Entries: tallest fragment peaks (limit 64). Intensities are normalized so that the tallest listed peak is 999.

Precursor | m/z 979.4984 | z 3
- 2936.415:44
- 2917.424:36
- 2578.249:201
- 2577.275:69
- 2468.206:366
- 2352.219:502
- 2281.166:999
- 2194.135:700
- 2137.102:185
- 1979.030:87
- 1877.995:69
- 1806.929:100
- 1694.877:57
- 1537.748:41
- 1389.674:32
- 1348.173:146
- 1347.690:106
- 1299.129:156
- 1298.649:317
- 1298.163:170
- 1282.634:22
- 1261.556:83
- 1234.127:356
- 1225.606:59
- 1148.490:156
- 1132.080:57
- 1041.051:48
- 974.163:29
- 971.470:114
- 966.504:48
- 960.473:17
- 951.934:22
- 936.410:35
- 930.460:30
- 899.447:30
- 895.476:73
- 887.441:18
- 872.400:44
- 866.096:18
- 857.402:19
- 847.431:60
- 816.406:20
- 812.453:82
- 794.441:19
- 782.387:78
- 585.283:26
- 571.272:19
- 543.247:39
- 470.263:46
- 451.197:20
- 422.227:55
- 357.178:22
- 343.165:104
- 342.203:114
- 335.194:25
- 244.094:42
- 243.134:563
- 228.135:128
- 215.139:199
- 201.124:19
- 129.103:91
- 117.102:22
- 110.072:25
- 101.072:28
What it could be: {"IEVQDASGGTTALRPSASTQALSSSVSTSK": "secure"}
Chemical formula: C120H206N36O49; Calculated mass: 2935.4734 Da; Precursor mass error: -0.0 ppm; Matched intensity: 71%; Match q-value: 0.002; Neutral mass: 2935.473 Da; Order taken from the database: I1-E2, P15-A17, S18-Q20, S23-V26, T28-K30
Fragment ions:
335.194	y3
422.227	y4
782.387	y8
895.476	y9
966.504	y10
1282.634	y13
1537.748	y16
847.431	y17++
1806.929	y18
1877.995	y19
1979.030	y20
2137.102	y22
2194.135	y23
2281.166	y24
2352.219	y25
1234.127	y26++
1298.163	y27++
1347.690	y28++
243.134	b2
342.203	b3
470.263	b4
585.283	b5
857.402	b9
129.103	y1-H2O
1132.080	y24-H2O++
2577.275	y27-H2O
2578.249	y27-NH3
1225.606	b13-H2O
215.139	a2
201.124	int. LS
228.135	int. VQ
244.094	int. QD
357.178	int. EVQ
101.072	immonium Q

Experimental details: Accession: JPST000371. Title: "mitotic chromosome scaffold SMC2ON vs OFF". Sample: Gallus gallus. Sample details: material: mitotic chromosome scaffold; silac mix: SMC2 on versus SMC2 off. Protein cleavage by trypsin. Data were collected on LTQ Orbitrap Velos.